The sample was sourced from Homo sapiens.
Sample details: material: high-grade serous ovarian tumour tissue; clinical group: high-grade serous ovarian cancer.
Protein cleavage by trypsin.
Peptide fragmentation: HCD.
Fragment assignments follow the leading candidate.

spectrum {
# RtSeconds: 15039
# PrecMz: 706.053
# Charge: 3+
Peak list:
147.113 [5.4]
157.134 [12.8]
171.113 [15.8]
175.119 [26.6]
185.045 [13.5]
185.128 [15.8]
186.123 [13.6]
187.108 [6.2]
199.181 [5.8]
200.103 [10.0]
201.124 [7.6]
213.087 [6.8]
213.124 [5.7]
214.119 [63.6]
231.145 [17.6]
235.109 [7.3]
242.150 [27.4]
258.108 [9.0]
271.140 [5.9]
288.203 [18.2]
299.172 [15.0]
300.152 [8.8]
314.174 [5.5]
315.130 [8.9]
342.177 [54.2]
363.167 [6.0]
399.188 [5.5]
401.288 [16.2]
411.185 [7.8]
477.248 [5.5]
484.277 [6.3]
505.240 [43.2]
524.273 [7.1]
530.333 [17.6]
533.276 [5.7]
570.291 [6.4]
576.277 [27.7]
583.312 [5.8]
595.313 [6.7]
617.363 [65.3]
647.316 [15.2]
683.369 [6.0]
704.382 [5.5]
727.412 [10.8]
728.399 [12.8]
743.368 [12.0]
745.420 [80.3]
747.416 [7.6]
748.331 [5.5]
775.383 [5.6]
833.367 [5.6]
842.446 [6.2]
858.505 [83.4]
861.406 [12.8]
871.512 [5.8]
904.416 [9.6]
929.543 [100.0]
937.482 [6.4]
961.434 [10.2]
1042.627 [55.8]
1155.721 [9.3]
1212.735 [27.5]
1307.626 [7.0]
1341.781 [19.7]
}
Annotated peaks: 929.543 [y8+]; 858.505 [y7+]; 745.420 [y6+]; 617.363 [y5+]; 214.119 [b2+]; 1042.627 [y9+]; 342.177 [b3+]; 505.240 [b4+]; 576.277 [b5+]; 1212.735 [y11+]; 242.150 [internal LQ]; 175.119 [y1+]; 1341.781 [y12+]; 288.203 [y2+]; 530.333 [y4+]; 401.288 [y3+]; 185.128 [internal LA]; 171.113 [internal GL]; 647.316 [b6+]; 186.123 [a2+]; 157.134 [internal LA-CO]; 728.399 [y6-NH3+]; 727.412 [y6-H2O+]; 961.434 [b9+]; 200.103 [internal AQ]; 904.416 [b8+]; 1155.721 [y10+]; 258.108 [internal QE]; 315.130 [internal QEG]; 235.109 [internal YA]; 363.167 [internal QYA]; 271.140 [internal AAQ]; 477.248 [a4+]
Peptide call: [+43.0058]-GLQYAAQEGLLALQSELLR (confidence 0.99)
Monoisotopic mass: 2115.1324 Da; Explained intensity: 79%; From protein: Lipopolysaccharide-binding protein (LBP, P18428); Location: 38-56; Protein's organism: Homo sapiens; Observed mass: 2115.137 Da; Residues whose order the peaks leave open: G1-L2